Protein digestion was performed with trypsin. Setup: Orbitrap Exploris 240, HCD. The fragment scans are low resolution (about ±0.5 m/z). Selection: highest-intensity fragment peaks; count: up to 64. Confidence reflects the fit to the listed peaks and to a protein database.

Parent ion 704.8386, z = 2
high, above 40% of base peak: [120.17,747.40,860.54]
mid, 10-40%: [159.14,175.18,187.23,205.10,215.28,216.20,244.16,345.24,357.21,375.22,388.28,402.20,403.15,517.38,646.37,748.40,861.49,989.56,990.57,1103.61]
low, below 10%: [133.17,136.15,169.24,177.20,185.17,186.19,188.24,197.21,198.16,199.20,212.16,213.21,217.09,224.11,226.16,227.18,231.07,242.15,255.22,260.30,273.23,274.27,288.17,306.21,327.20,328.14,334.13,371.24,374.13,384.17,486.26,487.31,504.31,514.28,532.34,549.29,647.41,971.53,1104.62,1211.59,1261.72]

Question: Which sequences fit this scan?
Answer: FGTNEITEENVR
Probability: 99%

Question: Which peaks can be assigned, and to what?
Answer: 175.18 is y1, 274.27 is y2, 388.28 is y3, 517.38 is y4, 646.37 is y5, 747.40 is y6, 860.54 is y7, 989.56 is y8, 1103.61 is y9, 1261.72 is y11, 205.10 is b2, 306.21 is b3, 549.29 is b5, 371.24 is y3-NH3, 971.53 is y8-H2O, 486.26 is y8-H2O^2, 187.23 is b2-H2O, 288.17 is b3-H2O, 402.20 is b4-H2O, 403.15 is b4-NH3, 532.34 is b5-NH3, 177.20 is a2, 647.41 is y5 iso1, 748.40 is y6 iso1, 861.49 is y7 iso1, 990.57 is y8 iso1, 1104.62 is y9 iso1

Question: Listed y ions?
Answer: y1, y2, y3, y4, y5, y6, y7, y8, y9 and y11.

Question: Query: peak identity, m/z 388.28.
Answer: Assignment for m/z 388.28: y3, i.e. the last 3 residues (NVR), charge 1+.

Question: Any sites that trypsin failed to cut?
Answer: None were missed.